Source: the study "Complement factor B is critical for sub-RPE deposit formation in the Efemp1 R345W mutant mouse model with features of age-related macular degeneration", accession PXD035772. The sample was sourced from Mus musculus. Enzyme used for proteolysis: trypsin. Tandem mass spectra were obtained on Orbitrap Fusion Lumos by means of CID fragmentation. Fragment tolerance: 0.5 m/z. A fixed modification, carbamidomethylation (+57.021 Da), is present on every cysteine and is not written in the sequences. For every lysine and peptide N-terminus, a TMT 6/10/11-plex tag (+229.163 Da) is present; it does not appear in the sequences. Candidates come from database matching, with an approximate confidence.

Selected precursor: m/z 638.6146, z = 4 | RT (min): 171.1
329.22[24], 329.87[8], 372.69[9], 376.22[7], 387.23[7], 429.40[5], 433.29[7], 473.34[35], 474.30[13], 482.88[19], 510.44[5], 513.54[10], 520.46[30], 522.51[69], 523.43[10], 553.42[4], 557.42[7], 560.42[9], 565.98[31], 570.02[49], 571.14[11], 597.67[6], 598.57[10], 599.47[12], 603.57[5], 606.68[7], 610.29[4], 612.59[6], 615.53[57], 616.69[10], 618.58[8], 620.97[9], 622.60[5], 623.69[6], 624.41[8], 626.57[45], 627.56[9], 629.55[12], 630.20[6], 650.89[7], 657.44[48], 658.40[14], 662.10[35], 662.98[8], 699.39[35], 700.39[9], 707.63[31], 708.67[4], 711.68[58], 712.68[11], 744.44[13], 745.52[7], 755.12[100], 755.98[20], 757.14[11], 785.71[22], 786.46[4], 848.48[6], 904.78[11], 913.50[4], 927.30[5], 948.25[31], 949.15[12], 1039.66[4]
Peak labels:
755.12 b14^2+
522.51 y8^2+
711.68 b13^2+
615.53 y10^2+
657.44 y4
626.57 b11^2+
662.10 b12^2+
699.39 b5
473.34 y2
948.25 b18^2+
565.98 y9^2+
707.63 y12^2+
520.46 b9^2+
329.22 y4^2+
785.71 y14^2+
658.40 y4 isotope
474.30 y2 isotope
744.44 y5
904.78 b17^2+
700.39 b5 isotope
372.69 y5^2+
560.42 y3
745.52 y5 isotope
376.22 y1
650.89 y11^2+
429.40 y6^2+
927.30 y17^2+
1039.66 b9
Ranked matches:
#1 EAPATPSVGVIAVSGEISPSPK (99%)
Modifications: only the fixed ones
Calculated mass: 2550.4311 Da
Mass error: -0.7 ppm
Matched intensity: 69%
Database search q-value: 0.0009
From protein: Nascent polypeptide-associated complex subunit alpha, muscle-specific form (Naca, P70670)
Protein's organism: Mus musculus
Precursor neutral mass: 2550.429 Da
Order not shown by the fragments: E1-T5, P6-V8, G15-E16